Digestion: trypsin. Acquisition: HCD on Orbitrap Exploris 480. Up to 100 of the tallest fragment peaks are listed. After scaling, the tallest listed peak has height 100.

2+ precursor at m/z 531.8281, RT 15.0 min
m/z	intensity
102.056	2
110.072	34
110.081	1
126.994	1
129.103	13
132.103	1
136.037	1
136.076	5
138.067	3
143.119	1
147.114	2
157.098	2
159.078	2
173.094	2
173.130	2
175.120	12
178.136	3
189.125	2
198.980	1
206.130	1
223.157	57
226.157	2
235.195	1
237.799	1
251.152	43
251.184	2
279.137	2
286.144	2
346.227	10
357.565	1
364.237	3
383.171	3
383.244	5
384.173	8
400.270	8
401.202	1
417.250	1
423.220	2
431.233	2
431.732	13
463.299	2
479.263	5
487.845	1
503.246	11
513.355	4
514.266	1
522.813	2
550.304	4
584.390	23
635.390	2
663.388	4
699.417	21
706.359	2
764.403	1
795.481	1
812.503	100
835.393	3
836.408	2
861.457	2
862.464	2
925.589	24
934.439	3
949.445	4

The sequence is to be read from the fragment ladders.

Precursor m/z 531.8281 at 2+ works out to 1061.642 Da neutral mass.

y ladder, starting at 19.018 for water plus a proton, read from the C-terminus:
y1 175.120: +156.102 = R
y3 400.270: +225.150 = a gap that fits K + P (order open)
y4 513.355: +113.085 = L/I
y5 584.390: +71.035 = A
y6 699.417: +115.027 = D
y7 812.503: +113.086 = L/I
y8 925.589: +113.086 = L/I
Whole peptide (MH+) minus the last y ion: 137.06 = H

Starting from a proton (1.007), the b series reads from the N-terminus:
b2 251.152: +250.145 = a gap that fits H + L/I (order open)
b3 364.237: +113.085 = L/I
b4 479.263: +115.026 = D
b5 550.304: +71.041 = A
b6 663.388: +113.084 = L/I
Delta mass, final b ion to full peptide (MH+ minus water): 381.25 = a stretch of undetermined residues

That gives HLLDAL{225.150}R; these steps do not settle the rest. Each L may be isoleucine.

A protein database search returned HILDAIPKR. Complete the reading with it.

225.150 Da is PK, whose residues add up to 225.148.
Total: 1061.635 Da calculated, 1061.642 Da from the precursor.

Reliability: 99%
Fragment assignments: H immonium 110.072 | y1 175.120 | a2 223.157 | int PK 226.157 | b2 251.152 | b3-H2O 346.227 | b3 364.237 | y3-NH3 383.244 | y3 400.270 | y8^2 463.299 | b4 479.263 | y4 513.355 | b5 550.304 | y5 584.390 | a6 635.390 | b6 663.388 | y6 699.417 | y7-NH3 795.481 | y7 812.503 | y8 925.589